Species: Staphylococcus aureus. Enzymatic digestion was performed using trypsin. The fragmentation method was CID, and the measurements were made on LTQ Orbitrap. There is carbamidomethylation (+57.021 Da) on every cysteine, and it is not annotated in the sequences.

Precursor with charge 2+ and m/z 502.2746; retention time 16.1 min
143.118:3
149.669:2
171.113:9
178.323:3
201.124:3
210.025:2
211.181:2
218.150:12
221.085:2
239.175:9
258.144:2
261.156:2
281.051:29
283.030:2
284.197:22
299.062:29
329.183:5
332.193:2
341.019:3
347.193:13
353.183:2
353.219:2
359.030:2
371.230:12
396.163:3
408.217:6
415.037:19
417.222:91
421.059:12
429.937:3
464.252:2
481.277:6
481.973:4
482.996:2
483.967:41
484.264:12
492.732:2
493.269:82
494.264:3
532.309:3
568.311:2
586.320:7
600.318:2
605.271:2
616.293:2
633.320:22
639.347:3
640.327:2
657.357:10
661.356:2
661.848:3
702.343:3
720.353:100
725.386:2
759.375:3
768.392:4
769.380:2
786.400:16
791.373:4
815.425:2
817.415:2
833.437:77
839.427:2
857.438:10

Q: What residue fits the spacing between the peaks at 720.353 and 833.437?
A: Difference 113.084, in line with leucine or isoleucine (L/I) (residue mass 113.084).

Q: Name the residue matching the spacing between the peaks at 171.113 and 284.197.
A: Delta = 113.084; match: leucine or isoleucine (L/I) (residue mass 113.084).

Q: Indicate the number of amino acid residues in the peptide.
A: A total of 10 residues.

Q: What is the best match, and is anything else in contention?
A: GILSQSAEAK
Reliability: near certain, 99%

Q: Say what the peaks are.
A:
| m/z | ion |
|---|---|
| 218.150 | y(2) |
| 347.193 | y(3) |
| 633.320 | y(6) |
| 720.353 | y(7) |
| 833.437 | y(8) |
| 417.222 | y(8)++ |
| 171.113 | b(2) |
| 284.197 | b(3) |
| 371.230 | b(4) |
| 586.320 | b(6) |
| 657.357 | b(7) |
| 786.400 | b(8) |
| 857.438 | b(9) |
| 201.124 | y(2)-NH3 |
| 329.183 | y(3)-H2O |
| 616.293 | y(6)-NH3 |
| 702.343 | y(7)-H2O |
| 815.425 | y(8)-H2O |
| 408.217 | y(8)-H2O++ |
| 353.219 | b(4)-H2O |
| 481.277 | b(5)-H2O |
| 568.311 | b(6)-H2O |
| 639.347 | b(7)-H2O |
| 640.327 | b(7)-NH3 |
| 768.392 | b(8)-H2O |
| 769.380 | b(8)-NH3 |
| 839.427 | b(9)-H2O |
| 143.118 | a(2) |
| 493.269 | precursor-H2O++ |

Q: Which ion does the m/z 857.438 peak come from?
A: m/z: 857.438 | Ion: b(9) | Description: the first 9 residues (GILSQSAEA), charge 1+

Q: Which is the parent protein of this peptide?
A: Aspartate aminotransferase (QU38_06840, A0AA40JN66), residues 35 to 44; it is shared, with other genes numbering 13.